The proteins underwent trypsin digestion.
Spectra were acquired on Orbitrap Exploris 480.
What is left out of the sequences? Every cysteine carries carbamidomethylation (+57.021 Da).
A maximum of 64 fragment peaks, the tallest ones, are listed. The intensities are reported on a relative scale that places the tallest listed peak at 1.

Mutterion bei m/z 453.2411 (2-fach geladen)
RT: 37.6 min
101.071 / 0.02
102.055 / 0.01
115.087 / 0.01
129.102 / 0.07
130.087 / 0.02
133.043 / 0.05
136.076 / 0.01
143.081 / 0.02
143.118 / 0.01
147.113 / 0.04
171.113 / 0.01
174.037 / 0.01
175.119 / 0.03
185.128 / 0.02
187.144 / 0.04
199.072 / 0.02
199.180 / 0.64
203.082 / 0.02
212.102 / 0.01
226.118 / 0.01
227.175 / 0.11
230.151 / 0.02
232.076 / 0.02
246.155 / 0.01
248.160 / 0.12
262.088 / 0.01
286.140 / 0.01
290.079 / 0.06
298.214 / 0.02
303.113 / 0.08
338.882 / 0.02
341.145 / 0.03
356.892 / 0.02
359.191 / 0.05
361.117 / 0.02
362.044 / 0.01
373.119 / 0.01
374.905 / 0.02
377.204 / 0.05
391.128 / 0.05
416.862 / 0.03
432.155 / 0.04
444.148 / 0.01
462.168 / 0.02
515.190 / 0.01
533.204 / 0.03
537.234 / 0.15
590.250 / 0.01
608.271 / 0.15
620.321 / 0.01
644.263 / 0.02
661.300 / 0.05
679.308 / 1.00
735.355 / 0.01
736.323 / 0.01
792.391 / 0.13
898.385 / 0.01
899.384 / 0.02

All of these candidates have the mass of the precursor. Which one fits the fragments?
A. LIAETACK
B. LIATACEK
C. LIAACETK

C, that is, LIAACETK. Tally of matched b and y ions: 6 for A, 6 for B and 9 for C.

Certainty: 0.99
Fragment assignments: y6 (679.31); a2 (199.18); y5 (608.27); y4 (537.23); y7 (792.39); y2 (248.16); b2 (227.18); AAC internal (303.11); y1-H2O (129.10); CE internal (290.08); y3-H2O (359.19); CET internal (391.13); y3 (377.20); y6-H2O (661.30); Imm-C(cam) (133.04); y1 (147.11); AACE internal (432.16); ACE internal (361.12); y2-H2O (230.15); AA internal (143.08); y1-NH3 (130.09); AC internal (232.08); b3 (298.21); ACET internal (462.17); IA internal (185.13); CET-H2O internal (373.12); AA-CO internal (115.09); Imm-E (102.06)